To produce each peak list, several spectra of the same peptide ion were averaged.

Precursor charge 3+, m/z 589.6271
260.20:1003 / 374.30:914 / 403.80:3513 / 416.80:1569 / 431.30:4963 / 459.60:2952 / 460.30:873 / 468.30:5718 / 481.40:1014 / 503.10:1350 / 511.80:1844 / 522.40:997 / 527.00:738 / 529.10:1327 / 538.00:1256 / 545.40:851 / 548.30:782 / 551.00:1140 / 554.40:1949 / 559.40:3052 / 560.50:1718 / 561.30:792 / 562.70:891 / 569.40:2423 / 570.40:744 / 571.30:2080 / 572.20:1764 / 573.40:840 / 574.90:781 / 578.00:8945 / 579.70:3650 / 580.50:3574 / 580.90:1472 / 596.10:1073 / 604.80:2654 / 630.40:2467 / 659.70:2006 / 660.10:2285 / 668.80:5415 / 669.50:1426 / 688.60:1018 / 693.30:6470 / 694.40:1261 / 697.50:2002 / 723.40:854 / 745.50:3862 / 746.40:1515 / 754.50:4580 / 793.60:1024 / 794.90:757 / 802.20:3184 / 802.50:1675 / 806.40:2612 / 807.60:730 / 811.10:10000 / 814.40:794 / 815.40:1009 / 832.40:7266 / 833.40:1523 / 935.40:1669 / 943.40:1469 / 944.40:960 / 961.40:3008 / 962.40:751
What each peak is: 260.20 [y_2], 374.30 [y_3], 431.30 [y_4], 559.40 [y_5], 630.40 [y_6], 745.50 [y_7], 832.40 [y_8], 416.80 [y_8(2+)], 961.40 [y_9], 481.40 [y_9(2+)], 538.00 [y_10(2+)], 522.40 [b_5], 693.30 [b_7], 806.40 [b_8], 403.80 [b_8(2+)], 935.40 [b_9], 468.30 [b_9(2+)], 511.80 [b_10(2+)], 569.40 [b_11(2+)], 604.80 [b_12(2+)], 668.80 [b_13(2+)], 697.50 [b_14(2+)], 754.50 [b_15(2+)], 811.10 [b_16(2+)], 814.40 [y_8-H2O], 815.40 [y_16(2+) or y_8-NH3], 694.40 [b_7 M+1], 746.40 [y_7 M+1], 807.60 [b_8 M+1], 833.40 [y_8 M+1], 962.40 [y_9 M+1]
Potential peptides: {"HVGDLGNLESDAQGNIK": "confident"}
Modified residues: none; Elemental formula: C73H119N23O28; Calculated mass: 1765.8595 Da; Share of listed intensity explained: 61%; Backbone bonds with an ion: 11 of 16; Protein: Superoxide dismutase [Cu-Zn] (sod1, P28758); Protein positions: 81-97; Species: Schizosaccharomyces pombe; Residues whose order the peaks leave open: H1-L5, G6-N7

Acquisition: The sample originates from Schizosaccharomyces pombe. These are CID spectra. MS2 resolution: low (0.5 m/z tolerance).